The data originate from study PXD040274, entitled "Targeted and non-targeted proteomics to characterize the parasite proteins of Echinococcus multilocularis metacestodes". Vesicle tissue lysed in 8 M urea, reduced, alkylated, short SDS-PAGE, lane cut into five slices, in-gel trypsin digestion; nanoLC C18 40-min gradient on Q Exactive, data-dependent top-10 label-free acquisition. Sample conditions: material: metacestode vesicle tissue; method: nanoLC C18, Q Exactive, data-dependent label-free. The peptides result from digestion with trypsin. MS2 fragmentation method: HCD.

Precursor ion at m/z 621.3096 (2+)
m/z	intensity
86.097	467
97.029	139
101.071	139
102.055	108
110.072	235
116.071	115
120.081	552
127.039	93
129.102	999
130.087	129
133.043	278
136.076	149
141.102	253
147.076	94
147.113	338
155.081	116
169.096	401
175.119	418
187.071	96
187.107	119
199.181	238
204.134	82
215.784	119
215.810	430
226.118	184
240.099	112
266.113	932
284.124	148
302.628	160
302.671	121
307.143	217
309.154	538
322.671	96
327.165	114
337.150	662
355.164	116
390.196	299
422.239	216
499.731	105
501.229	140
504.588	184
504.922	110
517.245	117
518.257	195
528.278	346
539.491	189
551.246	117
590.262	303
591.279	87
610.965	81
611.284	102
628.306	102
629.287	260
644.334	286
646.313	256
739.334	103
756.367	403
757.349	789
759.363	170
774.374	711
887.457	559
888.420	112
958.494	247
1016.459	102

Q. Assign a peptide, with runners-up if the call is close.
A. EGPAIQQQGGEK
Estimated probability: 99%

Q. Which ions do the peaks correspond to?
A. 129.102 -> y1-H2O; 266.113 -> b3-H2O; 757.349 -> y7-NH3; 774.374 -> y7; 337.150 -> b4-H2O; 887.457 -> y8; 86.097 -> immonium L/I; 756.367 -> y7-H2O; 169.096 -> PA internal; 528.278 -> y10 2+; 147.113 -> y1; 390.196 -> y4; 629.287 -> y6-NH3; 646.313 -> y6; 141.102 -> PA-CO internal; 958.494 -> y9; 518.257 -> y5; 226.118 -> GPA internal; 284.124 -> b3; 501.229 -> y5-NH3; 101.071 -> immonium Q; 130.087 -> y1-NH3; 155.081 -> GP internal; 355.164 -> b4; 327.165 -> a4; 102.055 -> a1; 628.306 -> y6-H2O; 187.071 -> b2

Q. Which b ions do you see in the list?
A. b2, b3 and b4.

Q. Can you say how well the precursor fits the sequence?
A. Error in ppm: -0.1 (calculated m/z 621.3097).

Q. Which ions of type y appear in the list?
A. y1, y4, y5, y6, y7, y8, y9 and y10.

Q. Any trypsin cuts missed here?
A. Zero missed sites.